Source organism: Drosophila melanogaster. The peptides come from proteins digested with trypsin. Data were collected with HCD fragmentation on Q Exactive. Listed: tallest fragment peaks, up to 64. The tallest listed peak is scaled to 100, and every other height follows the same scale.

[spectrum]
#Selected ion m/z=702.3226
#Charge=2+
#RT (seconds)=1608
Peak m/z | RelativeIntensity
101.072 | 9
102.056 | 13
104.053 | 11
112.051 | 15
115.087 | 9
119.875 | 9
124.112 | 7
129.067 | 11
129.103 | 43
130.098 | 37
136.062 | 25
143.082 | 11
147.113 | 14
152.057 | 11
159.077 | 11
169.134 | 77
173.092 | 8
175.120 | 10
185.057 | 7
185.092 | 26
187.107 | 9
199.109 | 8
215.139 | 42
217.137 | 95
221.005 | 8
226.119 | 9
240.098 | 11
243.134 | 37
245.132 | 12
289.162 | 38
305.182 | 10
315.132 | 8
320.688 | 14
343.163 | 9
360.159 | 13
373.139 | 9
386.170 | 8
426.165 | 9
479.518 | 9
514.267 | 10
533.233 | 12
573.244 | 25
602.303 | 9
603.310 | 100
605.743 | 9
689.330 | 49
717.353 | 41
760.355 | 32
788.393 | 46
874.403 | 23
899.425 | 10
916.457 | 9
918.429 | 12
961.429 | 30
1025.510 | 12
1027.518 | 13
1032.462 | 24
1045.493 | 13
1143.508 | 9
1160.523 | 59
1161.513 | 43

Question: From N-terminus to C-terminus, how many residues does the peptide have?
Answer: 14 amino acid residues.

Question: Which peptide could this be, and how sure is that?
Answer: {"LEEASNAGVEN[Deamidated]GGR": "98%"}

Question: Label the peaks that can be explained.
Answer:
175.120 y1
289.162 y3
533.233 y5
689.330 y7
760.355 y8
874.403 y9
961.429 y10
1032.462 y11
1161.513 y12
243.134 b2
1143.508 y12-H2O
215.139 a2
102.056 Imm-E

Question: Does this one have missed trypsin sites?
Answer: Zero missed sites.

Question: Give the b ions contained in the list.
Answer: b2.

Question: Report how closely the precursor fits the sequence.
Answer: The calculated value is m/z 702.3235, and the resulting error is -1.3 ppm.